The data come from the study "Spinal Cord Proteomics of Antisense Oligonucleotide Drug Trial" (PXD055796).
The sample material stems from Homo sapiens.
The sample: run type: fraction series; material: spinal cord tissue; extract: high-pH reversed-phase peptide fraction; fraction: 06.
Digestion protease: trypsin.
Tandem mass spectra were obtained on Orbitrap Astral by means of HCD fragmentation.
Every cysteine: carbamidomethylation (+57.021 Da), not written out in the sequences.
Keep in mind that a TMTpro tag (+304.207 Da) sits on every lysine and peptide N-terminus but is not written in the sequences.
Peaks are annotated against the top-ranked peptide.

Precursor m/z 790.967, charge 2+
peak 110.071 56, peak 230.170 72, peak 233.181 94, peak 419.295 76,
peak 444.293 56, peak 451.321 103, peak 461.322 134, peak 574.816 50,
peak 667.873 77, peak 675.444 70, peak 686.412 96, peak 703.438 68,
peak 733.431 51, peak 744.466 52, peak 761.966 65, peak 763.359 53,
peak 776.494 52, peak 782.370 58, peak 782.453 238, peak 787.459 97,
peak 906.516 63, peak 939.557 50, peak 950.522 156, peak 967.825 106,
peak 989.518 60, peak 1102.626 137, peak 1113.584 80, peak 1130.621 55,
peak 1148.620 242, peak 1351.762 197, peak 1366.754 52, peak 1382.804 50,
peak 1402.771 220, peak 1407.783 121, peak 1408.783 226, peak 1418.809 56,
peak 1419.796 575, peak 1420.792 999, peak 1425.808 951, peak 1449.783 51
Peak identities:
- precursor-NH3++, 782.453
- b5-NH3, 950.522
- y6-H2O, 1102.626
- b1, 461.322
- y1, 451.321
- b4-NH3, 787.459
- b3-NH3, 686.412
- b6-NH3, 1113.584
- a3, 675.444
- b3, 703.438
- y5-H2O, 989.518
- b6, 1130.621
Best match: RLETYYK
Probability correct: 90%
Competing matches: n/a
Share of listed intensity explained: 21% | Bond coverage: 3 of 6 | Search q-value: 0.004 | Source protein: Adenylate kinase isoenzyme 1 (AK1, P00568) | Position in protein: 149-155 | Protein's organism: Homo sapiens | Neutral mass: 1579.919 Da